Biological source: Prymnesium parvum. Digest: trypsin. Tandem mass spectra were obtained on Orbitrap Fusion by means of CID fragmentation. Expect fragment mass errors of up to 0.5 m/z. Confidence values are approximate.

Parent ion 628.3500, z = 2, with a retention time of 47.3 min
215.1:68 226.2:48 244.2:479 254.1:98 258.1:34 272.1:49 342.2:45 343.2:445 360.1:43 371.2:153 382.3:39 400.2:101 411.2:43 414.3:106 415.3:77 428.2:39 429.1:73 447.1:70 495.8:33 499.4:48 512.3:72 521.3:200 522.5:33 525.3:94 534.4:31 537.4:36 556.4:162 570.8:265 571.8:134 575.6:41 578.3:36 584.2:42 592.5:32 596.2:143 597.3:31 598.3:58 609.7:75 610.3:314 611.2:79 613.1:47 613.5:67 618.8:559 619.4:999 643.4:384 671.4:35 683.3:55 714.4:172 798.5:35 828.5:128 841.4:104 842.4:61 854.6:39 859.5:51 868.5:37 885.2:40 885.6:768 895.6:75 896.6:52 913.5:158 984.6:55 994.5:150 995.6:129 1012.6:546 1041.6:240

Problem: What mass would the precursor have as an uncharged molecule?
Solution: (m/z − 1.00728) × 2 = 1254.685 Da.

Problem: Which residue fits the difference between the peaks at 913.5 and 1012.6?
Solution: Taking the difference yields 99.1, in agreement with valine (V), residue mass 99.1.

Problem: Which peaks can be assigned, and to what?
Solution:
215.1  b2+
226.2  y2-H2O+
244.2  y2+ or a3+
254.1  b3-H2O+
272.1  b3+
343.2  y3+
371.2  b4+
400.2  a5+
428.2  b5+
499.4  y5+
521.3  y12++
525.3  b6-NH3+
556.4  y6+
596.2  b7-NH3+
597.3  b7-NH3+ iso1
613.5  b7+
619.4  parent-H2O++
643.4  y7+
683.3  b8-NH3+
714.4  y8+
828.5  y9+
868.5  y10-NH3+
885.6  y10+
913.5  b11+
994.5  b12-H2O+
1012.6  b12+
1041.6  y12+

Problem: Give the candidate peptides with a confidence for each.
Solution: LTGVGNASGGVVPK
Est. probability: 99%